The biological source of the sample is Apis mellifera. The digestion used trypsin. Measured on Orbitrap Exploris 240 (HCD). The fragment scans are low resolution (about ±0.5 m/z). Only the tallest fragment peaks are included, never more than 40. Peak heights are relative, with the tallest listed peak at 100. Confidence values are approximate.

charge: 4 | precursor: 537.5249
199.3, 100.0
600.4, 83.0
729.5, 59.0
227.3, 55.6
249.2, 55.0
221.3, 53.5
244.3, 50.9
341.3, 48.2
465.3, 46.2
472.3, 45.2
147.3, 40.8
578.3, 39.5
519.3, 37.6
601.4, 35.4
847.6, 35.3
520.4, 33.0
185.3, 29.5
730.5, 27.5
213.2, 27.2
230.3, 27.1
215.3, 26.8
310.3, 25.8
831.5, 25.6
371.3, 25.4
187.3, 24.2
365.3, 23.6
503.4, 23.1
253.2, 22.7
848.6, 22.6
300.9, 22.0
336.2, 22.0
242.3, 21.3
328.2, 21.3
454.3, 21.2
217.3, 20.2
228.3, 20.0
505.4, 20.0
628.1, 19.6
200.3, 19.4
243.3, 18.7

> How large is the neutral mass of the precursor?
From (m/z − 1.00728) × 4 we get 2146.070 Da.

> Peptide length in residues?
Number of residues: 18.

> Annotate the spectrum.
147.3 [y1], 221.3 [a2], 242.3 [y2-H2O], 249.2 [b2], 300.9 [y5++], 336.2 [b3], 371.3 [y3-NH3], 465.3 [b4], 472.3 [b8++], 503.4 [y4], 578.3 [b5], 600.4 [y5], 601.4 [y5 iso1], 628.1 [b11-H2O++ or y16-H2O+++]

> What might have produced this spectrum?
[Gln->pyro-Glu]-QHSELIHDVETFKPDQLK (very strong)

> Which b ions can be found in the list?
b2, b3, b4, b5 and b8.

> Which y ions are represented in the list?
y1, y4 and y5.